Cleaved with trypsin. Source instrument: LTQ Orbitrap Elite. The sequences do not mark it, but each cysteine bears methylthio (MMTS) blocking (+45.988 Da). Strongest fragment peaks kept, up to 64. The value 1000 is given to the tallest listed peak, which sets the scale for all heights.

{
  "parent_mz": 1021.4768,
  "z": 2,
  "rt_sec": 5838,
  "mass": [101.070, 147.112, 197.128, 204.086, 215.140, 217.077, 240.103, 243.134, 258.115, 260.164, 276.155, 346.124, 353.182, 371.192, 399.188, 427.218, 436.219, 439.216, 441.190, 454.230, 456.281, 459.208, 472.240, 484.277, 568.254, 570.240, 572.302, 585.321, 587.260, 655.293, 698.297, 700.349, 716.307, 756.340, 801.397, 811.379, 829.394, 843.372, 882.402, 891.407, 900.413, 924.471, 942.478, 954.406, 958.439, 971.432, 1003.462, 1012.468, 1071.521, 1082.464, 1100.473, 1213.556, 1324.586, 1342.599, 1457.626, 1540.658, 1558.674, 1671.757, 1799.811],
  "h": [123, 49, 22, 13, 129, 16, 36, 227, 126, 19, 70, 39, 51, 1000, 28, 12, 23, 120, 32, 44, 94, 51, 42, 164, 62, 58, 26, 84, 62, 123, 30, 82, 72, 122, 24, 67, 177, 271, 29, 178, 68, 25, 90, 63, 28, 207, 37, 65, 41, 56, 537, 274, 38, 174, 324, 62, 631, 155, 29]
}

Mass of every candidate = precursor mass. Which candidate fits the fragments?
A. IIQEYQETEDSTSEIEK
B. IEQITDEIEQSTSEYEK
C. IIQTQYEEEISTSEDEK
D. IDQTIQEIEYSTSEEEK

B, which is IEQITDEIEQSTSEYEK. How many b and y ions does each candidate match? 5 for A, 23 for B, 3 for C and 2 for D.

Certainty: firm, 99%
Assigned peaks: y1 at 147.112, y2 at 276.155, y3 at 439.216, y5 at 655.293, y6 at 756.340, y7 at 843.372, y8 at 971.432, y9 at 1100.473, y10 at 1213.556, y11 at 1342.599, y12 at 1457.626, y13 at 1558.674, y14 at 1671.757, y15 at 1799.811, y15++ at 900.413, b2 at 243.134, b3 at 371.192, b4 at 484.277, b5 at 585.321, b6 at 700.349, b7 at 829.394, b8 at 942.478, b9 at 1071.521, y8-NH3 at 954.406, y9-H2O at 1082.464, y11-H2O at 1324.586, y13-H2O at 1540.658, y15-H2O++ at 891.407, b3-H2O at 353.182, b7-H2O at 811.379, b8-H2O at 924.471, a2 at 215.140, a4 at 456.281, a7 at 801.397, p-H2O++ at 1012.468, TDE internal at 346.124, ITDE internal at 459.208, EQIT internal at 472.240, Imm-Q at 101.070